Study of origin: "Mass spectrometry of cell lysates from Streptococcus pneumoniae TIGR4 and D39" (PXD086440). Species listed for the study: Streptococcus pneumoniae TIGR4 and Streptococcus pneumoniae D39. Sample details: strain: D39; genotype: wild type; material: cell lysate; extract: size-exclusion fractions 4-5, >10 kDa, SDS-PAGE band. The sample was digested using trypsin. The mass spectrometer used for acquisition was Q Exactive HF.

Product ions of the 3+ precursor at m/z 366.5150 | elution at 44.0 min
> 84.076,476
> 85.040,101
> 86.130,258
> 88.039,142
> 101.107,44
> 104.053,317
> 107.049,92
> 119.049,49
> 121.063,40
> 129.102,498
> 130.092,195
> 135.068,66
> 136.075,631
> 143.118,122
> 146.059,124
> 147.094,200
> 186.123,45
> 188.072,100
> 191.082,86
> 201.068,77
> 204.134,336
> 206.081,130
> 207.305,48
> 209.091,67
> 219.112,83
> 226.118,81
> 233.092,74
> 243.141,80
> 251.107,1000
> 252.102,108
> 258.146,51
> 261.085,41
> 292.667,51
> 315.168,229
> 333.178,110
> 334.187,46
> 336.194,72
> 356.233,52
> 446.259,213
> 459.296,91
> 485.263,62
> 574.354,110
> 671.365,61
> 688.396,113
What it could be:
1. DYMNKLEGK: 99%
Modified residues: none | Chemical formula: C47H76N12O16S | Precursor error: +0.8 ppm | Matched intensity: 41% | Backbone bonds with an ion: 5 of 8 | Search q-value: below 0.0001 | From protein: Pyruvate oxidase (spxB, Q54970) | Protein positions: 352-360 | Taxon: Streptococcus pneumoniae | Measured neutral mass: 1096.523 Da | Order taken from the database: D1-M3, G8-K9
Fragment ions: 88.04 -> a_1, 101.11 -> imm(K), 104.05 -> imm(M), 129.10 -> y_1-18, 136.08 -> imm(Y), 186.12 -> y_2-18, 204.13 -> y_2, 261.09 -> b_2-18, 315.17 -> y_3-18, 333.18 -> y_3, 446.26 -> y_4, 574.35 -> y_5, 671.37 -> y_6-17, 688.40 -> y_6